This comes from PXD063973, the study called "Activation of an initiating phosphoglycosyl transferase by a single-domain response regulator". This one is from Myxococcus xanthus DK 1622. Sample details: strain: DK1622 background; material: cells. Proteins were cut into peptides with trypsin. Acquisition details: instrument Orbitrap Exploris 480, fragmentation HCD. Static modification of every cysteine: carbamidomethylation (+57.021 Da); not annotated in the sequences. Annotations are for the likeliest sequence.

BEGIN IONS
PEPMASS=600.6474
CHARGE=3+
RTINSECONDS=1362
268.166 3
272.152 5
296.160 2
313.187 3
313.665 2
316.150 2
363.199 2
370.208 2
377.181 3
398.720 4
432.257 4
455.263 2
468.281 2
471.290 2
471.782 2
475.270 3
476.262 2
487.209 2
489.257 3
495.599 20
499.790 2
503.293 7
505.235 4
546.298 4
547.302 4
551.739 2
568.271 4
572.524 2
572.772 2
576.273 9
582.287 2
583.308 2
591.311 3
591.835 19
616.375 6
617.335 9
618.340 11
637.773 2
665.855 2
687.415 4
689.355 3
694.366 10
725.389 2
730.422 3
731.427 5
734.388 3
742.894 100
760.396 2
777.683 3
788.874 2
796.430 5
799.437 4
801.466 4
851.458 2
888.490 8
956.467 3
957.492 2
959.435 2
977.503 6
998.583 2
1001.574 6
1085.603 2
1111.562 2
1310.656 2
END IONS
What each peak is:
| m/z | ion |
|---|---|
| 377.18 | y3+ |
| 505.24 | y4+ |
| 576.27 | y5+ |
| 689.36 | y6+ |
| 760.40 | y7+ |
| 665.86 | y12++ |
| 694.37 | y13++ |
| 742.89 | y14++ |
| 495.60 | y14+++ |
| 799.44 | y15++ |
| 316.15 | b3+ |
| 1111.56 | b11+ |
| 956.47 | y9-H2O+ |
| 734.39 | y14-NH3++ |
| 268.17 | IPG internal |
| 313.19 | IAQ internal |
Possible identities:
* SDIPGSLRDVAIAQSDR [near certain, 99%]
Mods: none
Precursor error: +1.7 ppm
Explained intensity: 50%
Cleavages seen: 9 of 16
Source protein: O-methyltransferase family protein (MXAN_2296, Q1DA06)
Position in protein: 93-109
Precursor neutral mass: 1798.920 Da
Residues the ladder does not order: S1-D2, S6-V10, S15-R17
Likely also present: LSGPLLAAGATAR/2 at m/z 599.35, with b5+ 468.28, y6+ 546.30, y7+ 617.34, y8+ 730.42